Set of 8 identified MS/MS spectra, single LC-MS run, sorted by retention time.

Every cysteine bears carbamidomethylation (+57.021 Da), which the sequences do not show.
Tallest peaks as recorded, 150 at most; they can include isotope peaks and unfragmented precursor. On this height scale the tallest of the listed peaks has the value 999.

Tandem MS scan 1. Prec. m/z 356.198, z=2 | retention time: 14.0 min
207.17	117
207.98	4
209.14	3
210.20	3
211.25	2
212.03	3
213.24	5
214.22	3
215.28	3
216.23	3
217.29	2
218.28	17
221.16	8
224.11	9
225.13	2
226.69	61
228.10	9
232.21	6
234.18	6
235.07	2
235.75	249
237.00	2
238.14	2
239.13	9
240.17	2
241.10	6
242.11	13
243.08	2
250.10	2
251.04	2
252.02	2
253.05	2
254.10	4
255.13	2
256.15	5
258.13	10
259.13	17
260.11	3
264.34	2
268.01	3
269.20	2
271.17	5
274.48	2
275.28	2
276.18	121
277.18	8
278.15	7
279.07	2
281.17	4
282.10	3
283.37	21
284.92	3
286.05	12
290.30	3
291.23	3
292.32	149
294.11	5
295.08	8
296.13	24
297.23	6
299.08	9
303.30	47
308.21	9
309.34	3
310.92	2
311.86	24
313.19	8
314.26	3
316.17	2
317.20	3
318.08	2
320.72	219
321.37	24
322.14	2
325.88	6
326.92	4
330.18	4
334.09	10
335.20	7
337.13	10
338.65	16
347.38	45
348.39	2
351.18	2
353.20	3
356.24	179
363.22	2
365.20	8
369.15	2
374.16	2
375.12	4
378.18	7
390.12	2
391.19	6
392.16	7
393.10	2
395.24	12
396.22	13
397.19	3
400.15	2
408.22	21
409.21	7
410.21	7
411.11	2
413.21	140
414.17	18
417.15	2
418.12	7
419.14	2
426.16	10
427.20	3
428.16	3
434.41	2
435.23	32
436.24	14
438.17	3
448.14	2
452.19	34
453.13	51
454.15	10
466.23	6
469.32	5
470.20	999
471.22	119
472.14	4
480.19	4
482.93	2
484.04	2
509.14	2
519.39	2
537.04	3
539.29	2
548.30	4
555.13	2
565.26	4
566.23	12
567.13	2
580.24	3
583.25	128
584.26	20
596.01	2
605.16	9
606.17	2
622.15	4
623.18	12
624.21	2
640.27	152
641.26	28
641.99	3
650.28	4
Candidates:
#1 AGIGHTR: 99%
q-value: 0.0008
Organism: Bacillus subtilis
Fragment ions: 235.75 y4^2+ | 276.18 y2 | 292.32 y5^2+ | 320.72 y6^2+ | 347.38 prec-18^2+ | 408.22 a5 | 413.21 y3 | 414.17 y3 isotope | 452.19 y4-18 | 453.13 y4-17 | 454.15 y4-17 isotope | 470.20 y4 | 471.22 y4 isotope | 583.25 y5 | 584.26 y5 isotope | 640.27 y6 | 641.26 y6 isotope

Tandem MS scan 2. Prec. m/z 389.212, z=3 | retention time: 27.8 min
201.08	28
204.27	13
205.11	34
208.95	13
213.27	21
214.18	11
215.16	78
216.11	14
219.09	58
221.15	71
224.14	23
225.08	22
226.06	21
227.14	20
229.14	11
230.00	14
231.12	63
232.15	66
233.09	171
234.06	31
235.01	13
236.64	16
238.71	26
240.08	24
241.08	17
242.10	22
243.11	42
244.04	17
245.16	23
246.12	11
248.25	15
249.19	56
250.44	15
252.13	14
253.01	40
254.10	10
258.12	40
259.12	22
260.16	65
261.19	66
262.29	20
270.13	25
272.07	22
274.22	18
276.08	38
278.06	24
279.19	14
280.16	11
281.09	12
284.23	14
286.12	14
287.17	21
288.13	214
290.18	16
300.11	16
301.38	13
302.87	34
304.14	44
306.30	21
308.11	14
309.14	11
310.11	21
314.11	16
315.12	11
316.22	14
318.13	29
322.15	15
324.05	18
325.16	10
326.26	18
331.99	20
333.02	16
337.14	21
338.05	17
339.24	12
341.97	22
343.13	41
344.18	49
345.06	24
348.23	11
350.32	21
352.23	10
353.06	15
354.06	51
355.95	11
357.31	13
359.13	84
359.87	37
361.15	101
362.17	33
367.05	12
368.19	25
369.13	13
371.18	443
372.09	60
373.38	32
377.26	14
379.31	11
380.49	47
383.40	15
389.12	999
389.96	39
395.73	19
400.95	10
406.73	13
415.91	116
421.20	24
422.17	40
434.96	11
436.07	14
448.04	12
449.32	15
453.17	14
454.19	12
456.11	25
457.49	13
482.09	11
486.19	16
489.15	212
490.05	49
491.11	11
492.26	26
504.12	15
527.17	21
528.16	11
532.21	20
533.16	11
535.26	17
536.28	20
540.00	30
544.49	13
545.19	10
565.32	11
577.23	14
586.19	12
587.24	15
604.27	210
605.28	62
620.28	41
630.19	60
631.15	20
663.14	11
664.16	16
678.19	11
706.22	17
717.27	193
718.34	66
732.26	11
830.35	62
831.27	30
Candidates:
#1 STFLIDKEGR: 99%
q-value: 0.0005
Organism: Bacillus subtilis
Fragment ions: 232.15 y2 | 343.13 y3-18 | 344.18 y3-17 | 359.13 y6^2+ | 361.15 y3 | 362.17 y3 isotope | 415.91 y7^2+ | 489.15 y4 | 490.05 y4 isotope | 604.27 y5 | 605.28 y5 isotope | 717.27 y6 | 718.34 y6 isotope | 830.35 y7 | 831.27 y7 isotope

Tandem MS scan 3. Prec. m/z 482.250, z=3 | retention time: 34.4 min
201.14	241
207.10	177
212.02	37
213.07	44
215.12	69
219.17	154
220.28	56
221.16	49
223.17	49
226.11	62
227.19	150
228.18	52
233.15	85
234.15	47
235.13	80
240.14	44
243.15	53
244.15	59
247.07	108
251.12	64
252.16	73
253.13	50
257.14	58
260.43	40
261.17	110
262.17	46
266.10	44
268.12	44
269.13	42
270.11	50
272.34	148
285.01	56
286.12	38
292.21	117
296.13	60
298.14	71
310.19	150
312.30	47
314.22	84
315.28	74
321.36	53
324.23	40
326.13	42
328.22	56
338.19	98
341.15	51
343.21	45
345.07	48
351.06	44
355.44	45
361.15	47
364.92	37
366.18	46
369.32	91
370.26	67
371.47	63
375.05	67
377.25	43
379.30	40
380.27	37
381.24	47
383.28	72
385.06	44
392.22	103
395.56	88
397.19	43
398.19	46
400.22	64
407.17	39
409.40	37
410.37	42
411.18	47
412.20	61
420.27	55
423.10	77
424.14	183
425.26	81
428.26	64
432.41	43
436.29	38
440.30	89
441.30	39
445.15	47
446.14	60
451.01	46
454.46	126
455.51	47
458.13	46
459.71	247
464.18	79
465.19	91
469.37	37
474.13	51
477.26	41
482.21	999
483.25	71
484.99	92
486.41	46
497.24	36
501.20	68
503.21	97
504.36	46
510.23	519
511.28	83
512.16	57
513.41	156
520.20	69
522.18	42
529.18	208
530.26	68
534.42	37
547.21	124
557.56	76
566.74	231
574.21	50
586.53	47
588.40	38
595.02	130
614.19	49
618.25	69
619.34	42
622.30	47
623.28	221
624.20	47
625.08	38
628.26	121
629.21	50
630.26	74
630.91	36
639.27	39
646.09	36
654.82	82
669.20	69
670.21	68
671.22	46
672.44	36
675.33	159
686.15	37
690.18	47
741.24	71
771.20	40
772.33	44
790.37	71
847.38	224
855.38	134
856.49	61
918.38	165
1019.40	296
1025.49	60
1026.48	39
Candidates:
#1 GQAYGINLVHNMK: 98%
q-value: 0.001
Organism: Bacillus subtilis
Fragment ions: 257.14 b3 | 392.22 y3 | 409.40 b8^2+ | 428.26 y7^2+ | 477.26 b5 | 484.99 y8^2+ | 513.41 y9^2+ | 529.18 y4 | 530.26 y4 isotope | 595.02 y10^2+ | 628.26 y5 | 629.21 y5 isotope | 630.26 y11^2+ | 741.24 y6 | 855.38 y7 | 856.49 y7 isotope | 1025.49 y9 | 1026.48 y9 isotope

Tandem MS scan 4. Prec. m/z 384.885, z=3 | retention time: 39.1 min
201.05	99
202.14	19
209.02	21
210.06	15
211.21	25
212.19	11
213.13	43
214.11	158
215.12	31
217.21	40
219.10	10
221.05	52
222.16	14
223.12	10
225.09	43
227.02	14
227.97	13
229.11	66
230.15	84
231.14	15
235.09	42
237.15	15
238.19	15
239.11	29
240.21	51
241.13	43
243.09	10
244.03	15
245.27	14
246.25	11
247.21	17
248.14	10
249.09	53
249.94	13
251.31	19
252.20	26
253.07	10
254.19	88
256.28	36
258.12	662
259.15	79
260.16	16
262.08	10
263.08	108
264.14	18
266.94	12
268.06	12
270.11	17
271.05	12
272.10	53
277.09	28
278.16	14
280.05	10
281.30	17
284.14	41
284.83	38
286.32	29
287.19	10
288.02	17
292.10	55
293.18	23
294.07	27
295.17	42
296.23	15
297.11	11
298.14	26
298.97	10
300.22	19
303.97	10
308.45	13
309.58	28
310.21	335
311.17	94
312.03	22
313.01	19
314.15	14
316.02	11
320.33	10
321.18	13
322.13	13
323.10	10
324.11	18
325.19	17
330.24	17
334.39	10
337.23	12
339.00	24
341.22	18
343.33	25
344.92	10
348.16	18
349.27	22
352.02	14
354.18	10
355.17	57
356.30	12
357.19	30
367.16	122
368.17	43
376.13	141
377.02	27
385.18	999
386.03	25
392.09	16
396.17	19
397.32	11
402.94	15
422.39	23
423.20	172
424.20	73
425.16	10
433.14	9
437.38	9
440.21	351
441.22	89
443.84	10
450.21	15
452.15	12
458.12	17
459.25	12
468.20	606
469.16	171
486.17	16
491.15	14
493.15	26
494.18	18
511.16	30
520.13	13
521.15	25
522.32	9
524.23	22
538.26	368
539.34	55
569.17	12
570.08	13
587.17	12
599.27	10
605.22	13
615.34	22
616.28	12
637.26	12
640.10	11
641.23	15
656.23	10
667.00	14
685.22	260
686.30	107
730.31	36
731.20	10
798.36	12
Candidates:
#1 RTPLFDLYK: 99%
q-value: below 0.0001
Organism: Bacillus subtilis
Fragment ions: 230.15 a2 | 258.12 b2 | 292.10 y2-18 | 310.21 y2 | 355.17 b3 | 356.30 b3 isotope | 423.20 y3 | 468.20 b4 | 469.16 b4 isotope | 538.26 y4 | 539.34 y4 isotope | 615.34 b5 | 616.28 b5 isotope | 685.22 y5 | 686.30 y5 isotope | 730.31 b6 | 731.20 b6 isotope

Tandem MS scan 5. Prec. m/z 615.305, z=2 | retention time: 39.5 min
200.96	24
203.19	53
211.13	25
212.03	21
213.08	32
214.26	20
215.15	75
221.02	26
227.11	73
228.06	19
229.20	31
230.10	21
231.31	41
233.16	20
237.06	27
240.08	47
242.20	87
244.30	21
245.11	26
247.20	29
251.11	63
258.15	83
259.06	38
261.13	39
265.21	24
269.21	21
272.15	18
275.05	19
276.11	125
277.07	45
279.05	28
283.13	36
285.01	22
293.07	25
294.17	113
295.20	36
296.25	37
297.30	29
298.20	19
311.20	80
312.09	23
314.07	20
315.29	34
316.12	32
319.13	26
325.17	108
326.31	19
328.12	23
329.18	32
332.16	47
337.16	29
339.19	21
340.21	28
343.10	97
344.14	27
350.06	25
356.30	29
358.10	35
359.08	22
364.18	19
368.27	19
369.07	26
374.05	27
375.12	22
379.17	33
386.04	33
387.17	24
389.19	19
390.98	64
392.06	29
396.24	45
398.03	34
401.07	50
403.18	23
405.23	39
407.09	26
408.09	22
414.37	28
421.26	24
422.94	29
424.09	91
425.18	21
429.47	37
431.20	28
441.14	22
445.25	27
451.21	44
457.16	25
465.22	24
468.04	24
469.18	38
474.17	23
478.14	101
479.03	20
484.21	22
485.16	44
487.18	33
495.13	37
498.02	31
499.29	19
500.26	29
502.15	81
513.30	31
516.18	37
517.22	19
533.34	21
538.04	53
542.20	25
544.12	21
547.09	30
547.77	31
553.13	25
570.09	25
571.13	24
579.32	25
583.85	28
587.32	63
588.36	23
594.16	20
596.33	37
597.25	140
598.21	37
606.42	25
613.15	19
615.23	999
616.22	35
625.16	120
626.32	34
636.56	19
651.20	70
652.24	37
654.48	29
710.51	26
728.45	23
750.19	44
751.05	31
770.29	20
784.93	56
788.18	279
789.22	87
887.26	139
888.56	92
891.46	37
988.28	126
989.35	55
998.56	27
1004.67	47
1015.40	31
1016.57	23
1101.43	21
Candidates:
#1 GALTVYFSDEK: 99%
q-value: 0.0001
Organism: Bacillus subtilis
Fragment ions: 242.20 b3 | 276.11 y2 | 325.17 b4-18 | 343.10 b4 | 390.98 y3 | 424.09 b5-18 | 425.18 b5-18 isotope | 478.14 y4 | 479.03 y4 isotope | 606.42 prec-18^2+ | 625.16 y5 | 626.32 y5 isotope | 770.29 y6-18 | 788.18 y6 | 789.22 y6 isotope | 887.26 y7 | 988.28 y8 | 989.35 y8 isotope | 1101.43 y9

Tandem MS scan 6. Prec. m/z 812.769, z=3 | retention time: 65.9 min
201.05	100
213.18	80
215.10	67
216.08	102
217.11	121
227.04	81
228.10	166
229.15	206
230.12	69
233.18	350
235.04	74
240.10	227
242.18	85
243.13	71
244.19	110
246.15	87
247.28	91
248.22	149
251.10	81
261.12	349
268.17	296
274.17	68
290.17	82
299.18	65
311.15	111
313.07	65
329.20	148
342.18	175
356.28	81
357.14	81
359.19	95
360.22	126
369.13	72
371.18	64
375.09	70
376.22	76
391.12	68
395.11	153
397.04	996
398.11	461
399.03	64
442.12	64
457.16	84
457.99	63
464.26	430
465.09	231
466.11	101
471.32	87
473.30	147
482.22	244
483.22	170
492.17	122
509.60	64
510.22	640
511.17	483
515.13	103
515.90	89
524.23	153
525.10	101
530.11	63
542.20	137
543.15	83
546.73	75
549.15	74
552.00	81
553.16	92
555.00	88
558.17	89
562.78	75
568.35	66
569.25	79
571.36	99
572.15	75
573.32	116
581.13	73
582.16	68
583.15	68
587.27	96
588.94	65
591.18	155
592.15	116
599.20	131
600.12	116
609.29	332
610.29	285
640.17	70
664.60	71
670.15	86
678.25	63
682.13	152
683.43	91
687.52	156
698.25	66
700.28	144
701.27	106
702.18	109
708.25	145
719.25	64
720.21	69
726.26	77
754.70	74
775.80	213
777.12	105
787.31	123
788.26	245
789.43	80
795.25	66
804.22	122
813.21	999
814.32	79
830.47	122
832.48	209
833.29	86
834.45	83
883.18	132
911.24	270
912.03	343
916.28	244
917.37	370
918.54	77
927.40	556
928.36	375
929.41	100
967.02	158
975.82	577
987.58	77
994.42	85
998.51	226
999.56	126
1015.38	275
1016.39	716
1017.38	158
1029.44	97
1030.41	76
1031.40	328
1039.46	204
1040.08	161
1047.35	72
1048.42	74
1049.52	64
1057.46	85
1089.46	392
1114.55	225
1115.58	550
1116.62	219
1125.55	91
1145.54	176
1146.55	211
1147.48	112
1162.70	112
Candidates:
#1 LSQYVGALNTIMFAPEDLNLVK: 99%
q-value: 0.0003
Organism: Bacillus subtilis
Fragment ions: 201.05 b2 | 246.15 y2 | 311.15 b3-18 | 329.20 b3 | 359.19 y3 | 464.26 y8^2+ or a4 | 473.30 y4 | 492.17 b4 | 568.35 y5-18 | 573.32 b5-18 or y10^2+ | 591.18 b5 | 719.25 b7 | 830.47 y7 | 832.48 b8 | 833.29 b8 isotope | 927.40 y8 | 928.36 y8 isotope | 998.51 y9 | 999.56 y9 isotope | 1145.54 y10

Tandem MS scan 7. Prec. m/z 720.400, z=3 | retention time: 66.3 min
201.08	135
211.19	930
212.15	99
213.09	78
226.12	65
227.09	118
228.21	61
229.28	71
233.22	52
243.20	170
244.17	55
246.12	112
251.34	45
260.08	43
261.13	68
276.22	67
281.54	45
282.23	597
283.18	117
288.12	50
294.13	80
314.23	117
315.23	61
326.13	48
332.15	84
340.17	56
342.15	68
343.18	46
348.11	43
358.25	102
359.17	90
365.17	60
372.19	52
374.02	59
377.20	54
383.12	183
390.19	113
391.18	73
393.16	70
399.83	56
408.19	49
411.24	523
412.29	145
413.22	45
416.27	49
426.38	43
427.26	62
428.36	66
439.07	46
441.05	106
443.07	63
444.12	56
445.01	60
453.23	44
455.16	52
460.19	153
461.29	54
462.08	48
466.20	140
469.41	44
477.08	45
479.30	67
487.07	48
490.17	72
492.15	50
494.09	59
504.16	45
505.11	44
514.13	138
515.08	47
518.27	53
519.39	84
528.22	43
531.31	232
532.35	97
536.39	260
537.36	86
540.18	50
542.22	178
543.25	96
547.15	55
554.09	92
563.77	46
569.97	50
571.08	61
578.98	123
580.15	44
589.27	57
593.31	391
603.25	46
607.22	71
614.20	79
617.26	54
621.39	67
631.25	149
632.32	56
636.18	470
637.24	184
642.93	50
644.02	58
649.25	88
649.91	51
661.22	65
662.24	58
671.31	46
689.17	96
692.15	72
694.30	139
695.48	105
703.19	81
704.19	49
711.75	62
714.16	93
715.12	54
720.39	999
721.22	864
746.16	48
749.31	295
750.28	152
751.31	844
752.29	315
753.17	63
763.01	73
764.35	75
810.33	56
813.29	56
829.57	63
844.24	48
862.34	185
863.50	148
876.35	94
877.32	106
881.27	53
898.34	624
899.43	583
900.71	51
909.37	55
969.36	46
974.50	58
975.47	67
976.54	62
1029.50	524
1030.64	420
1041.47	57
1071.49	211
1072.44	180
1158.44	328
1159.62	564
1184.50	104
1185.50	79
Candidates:
#1 NQFKLPDLDILILGSDMVK: 99%
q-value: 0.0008
Organism: Bacillus subtilis
Fragment ions: 243.20 b2 | 246.12 y2 | 377.20 y3 | 390.19 b3 | 492.15 y4 | 518.27 b4 | 536.39 b9^2+ | 593.31 b10^2+ or y11-18^2+ | 614.20 b5-17 | 631.25 b5 | 632.32 b5 isotope | 636.18 y6 | 637.24 y6 isotope | 649.25 b11^2+ | 749.31 y7 | 750.28 y7 isotope | 862.34 y8 | 975.47 y9 | 1071.49 b9 | 1072.44 b9 isotope | 1184.50 b10 | 1185.50 b10 isotope

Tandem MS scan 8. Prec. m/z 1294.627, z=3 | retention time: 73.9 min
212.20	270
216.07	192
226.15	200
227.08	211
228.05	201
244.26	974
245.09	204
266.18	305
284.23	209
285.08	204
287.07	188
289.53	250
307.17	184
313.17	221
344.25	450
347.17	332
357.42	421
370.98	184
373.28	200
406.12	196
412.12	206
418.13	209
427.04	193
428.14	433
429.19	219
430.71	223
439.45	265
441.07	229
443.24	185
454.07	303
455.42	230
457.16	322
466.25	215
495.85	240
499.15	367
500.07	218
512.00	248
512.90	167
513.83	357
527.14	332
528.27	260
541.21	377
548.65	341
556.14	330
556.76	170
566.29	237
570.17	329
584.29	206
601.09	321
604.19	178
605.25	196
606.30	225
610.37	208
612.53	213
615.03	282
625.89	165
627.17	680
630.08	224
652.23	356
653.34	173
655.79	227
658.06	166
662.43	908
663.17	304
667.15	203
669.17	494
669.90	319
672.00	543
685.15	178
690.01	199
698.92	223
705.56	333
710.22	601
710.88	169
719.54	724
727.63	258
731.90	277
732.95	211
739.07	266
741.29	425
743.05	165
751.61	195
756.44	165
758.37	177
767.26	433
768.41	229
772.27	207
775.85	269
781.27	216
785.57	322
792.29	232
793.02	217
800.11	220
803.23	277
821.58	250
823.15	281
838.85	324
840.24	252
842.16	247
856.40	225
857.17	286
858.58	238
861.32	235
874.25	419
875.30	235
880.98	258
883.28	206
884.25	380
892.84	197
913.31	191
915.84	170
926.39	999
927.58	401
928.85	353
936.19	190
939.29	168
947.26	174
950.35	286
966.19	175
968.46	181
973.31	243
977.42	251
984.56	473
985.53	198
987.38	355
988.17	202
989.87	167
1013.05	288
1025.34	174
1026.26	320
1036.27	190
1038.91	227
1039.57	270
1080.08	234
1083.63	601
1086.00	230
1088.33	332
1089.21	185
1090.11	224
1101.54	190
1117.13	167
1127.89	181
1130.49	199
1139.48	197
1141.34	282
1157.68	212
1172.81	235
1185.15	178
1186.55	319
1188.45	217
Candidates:
#1 ALGEEGDIAAVMLETVQGEGGVNPASAEFLSAVQSFCK: 90%
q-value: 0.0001
Organism: Bacillus subtilis
Fragment ions: 307.17 y2 | 454.07 y3 | 541.21 y4 | 669.17 y5 | 856.40 b9 | 926.39 y8 | 927.58 y8 isotope | 1039.57 y9 | 1186.55 y10

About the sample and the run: Taxonomy: Bacillus subtilis subsp. subtilis NCIB 3610 = ATCC 6051 = DSM 10. The sample: strain: NCIB 3610; material: pellicle biofilm cells; time: 32 h. Proteins were digested with trypsin. Method used for fragmentation: HCD. Fragments were measured at unit resolution, so match them within 0.5 m/z.